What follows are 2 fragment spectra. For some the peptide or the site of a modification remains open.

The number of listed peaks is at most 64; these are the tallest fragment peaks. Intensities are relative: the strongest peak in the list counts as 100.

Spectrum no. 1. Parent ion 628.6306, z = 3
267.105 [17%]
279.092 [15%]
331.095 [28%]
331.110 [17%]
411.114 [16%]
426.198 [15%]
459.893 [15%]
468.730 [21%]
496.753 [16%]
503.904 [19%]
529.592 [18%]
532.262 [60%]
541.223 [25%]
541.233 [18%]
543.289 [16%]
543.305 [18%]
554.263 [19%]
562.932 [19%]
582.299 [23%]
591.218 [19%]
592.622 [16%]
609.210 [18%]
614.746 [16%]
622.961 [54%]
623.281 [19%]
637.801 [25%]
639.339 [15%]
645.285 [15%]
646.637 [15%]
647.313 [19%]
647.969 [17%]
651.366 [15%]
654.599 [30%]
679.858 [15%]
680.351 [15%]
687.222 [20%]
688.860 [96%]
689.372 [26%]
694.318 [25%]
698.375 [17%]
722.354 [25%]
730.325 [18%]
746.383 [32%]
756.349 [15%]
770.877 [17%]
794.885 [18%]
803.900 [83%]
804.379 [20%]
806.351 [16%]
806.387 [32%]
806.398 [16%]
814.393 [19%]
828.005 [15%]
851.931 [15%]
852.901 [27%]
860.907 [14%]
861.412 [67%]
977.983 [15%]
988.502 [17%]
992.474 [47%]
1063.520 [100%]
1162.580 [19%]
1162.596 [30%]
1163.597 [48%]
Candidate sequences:
#1 YDNN(+0.98)TLVADDAHLFFK - 75%
#2 YDN(+0.98)NTLVADDAHLFFK - 20%
Same sequence; the site is what is uncertain.
Taxon: Candidatus Lokiarchaeum
What each peak is (best match): 1063.520 (y9); 688.860 (y12^2); 532.262 (y9^2); 622.961 (p-17^3); 992.474 (y8); 746.383 (y13^2); 1162.596 (y10); 794.885 (y14-17^2); 609.210 (b5); 496.753 (y8^2); 279.092 (b2); 679.858 (y12-18^2); 680.351 (y12-17^2); 860.907 (y15^2)

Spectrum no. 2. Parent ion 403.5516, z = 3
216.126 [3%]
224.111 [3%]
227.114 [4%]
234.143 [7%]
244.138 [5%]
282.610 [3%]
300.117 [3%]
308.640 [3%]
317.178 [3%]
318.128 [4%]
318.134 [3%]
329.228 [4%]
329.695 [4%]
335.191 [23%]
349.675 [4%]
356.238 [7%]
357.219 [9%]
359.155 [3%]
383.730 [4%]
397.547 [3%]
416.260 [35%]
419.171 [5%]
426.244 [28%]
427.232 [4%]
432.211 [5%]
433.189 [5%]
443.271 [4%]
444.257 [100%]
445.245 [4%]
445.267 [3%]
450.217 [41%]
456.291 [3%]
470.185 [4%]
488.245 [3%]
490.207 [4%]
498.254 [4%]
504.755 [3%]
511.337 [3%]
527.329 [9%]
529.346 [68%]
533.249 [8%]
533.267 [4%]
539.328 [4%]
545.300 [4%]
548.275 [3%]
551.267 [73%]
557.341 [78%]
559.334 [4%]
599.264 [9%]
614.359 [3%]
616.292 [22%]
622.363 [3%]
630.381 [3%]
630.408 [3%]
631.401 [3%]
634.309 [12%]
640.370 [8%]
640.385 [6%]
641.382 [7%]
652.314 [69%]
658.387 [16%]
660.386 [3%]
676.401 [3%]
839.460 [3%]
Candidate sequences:
#1 SRISITTDTSK - 75%
What each peak is: 444.257 (b4); 557.341 (b5); 551.267 (y5); 652.314 (y6); 529.346 (a5); 450.217 (y4); 416.260 (a4); 426.244 (b4-18); 335.191 (y3); 658.387 (b6); 634.309 (y6-18); 357.219 (b3); 533.249 (y5-18); 234.143 (y2); 640.385 (b6-18); 244.138 (b2); 433.189 (y4-17); 432.211 (y4-18); 329.228 (a3); 539.328 (b5-18); 329.695 (b6^2); 427.232 (b4-17); 318.128 (int(TTD)); 227.114 (b2-17); 300.117 (int(TTD-18)); 317.178 (y3-18); 397.547 (p-18^3)

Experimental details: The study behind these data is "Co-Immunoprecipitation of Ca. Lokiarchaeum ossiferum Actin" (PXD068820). The origin of the sample is Candidatus Lokiarchaeum ossiferum. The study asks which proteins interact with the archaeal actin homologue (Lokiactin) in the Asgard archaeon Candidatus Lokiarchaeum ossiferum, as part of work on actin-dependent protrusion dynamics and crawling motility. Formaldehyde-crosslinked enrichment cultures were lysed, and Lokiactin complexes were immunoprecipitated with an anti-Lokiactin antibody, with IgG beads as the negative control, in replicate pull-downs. Sample conditions: material: formaldehyde-crosslinked cell lysate; treatment: IgG beads (control); extract: immunoprecipitation, on-bead digest. The sample was digested using trypsin. What were the spectra measured on? timsTOF HT.